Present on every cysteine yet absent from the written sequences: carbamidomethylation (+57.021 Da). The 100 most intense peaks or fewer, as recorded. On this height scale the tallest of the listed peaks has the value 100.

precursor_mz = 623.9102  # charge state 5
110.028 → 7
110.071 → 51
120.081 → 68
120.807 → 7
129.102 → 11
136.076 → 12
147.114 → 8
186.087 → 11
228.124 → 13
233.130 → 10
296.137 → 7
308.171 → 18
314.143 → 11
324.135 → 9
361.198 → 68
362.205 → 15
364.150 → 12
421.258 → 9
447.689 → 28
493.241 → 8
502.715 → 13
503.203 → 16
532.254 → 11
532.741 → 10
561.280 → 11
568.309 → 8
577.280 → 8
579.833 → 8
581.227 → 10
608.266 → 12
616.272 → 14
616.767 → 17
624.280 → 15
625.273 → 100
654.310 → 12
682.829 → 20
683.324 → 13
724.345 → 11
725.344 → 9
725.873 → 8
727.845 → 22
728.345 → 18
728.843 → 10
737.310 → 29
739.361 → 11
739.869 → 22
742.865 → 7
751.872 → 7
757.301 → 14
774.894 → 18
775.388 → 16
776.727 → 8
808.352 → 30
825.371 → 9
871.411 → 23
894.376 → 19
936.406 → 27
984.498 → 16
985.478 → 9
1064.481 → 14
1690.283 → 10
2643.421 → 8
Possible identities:
1. LGHIEQM(+15.99)THPFGLAIFGEHLFFTDWR (99%)
Calculated monoisotopic mass: 3114.5174 Da | Mass error: -0.9 ppm | Bond coverage: 14 of 25 | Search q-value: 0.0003 | Source protein: Low-density lipoprotein receptor-related protein 2 (LRP2, P98164) | Protein's organism: Homo sapiens | Observed mass: 3114.515 Da
Fragment ions: 110.071: immonium H | 120.081: immonium F | 308.171: b3 | 361.198: y2 | 364.150: internal-FTD | 421.258: b4 | 493.241: b13 3+ | 532.254: b9 2+ | 561.280: y8 2+ | 577.280: y4 | 654.310: b11 2+ | 682.829: b12 2+ | 683.324: b12 2+ 13C | 724.345: y5 | 725.344: y5 13C | 727.845: y11 2+ | 728.345: y11 2+ 13C | 728.843: y11 2+ 13C2 | 739.361: b13 2+ | 774.894: b14 2+ | 808.352: b7-NH3 | 871.411: y6 | 984.498: y7

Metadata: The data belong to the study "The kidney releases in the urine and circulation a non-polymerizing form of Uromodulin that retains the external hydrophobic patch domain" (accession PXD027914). The sample was taken from Homo sapiens. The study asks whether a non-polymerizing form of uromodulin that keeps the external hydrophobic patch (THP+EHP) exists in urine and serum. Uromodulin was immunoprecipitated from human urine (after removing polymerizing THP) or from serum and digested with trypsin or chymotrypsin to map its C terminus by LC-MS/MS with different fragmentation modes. The sample: material: urine; method: Orbitrap Exploris 480, FAIMS 3 compensation voltages, 180 min gradient. Cleaved with trypsin. MS2 fragmentation method: HCD.